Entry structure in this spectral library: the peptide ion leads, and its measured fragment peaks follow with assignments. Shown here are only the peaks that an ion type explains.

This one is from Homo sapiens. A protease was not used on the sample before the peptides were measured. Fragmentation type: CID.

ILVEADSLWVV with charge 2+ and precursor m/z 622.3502
mz:1126.6100, RelativeIntensity:43, label:b10; mz:1027.5444, RelativeIntensity:100, label:b9; mz:918.4590, RelativeIntensity:12, label:y8; mz:841.4649, RelativeIntensity:24, label:b8; mz:718.3755, RelativeIntensity:8, label:y6
mz:641.3468, RelativeIntensity:27, label:b6; mz:603.3538, RelativeIntensity:14, label:y5; mz:486.2731, RelativeIntensity:8, label:internal SLWV; mz:403.2333, RelativeIntensity:9, label:y3; mz:217.1534, RelativeIntensity:12, label:y2
Conf.: near certain, 99%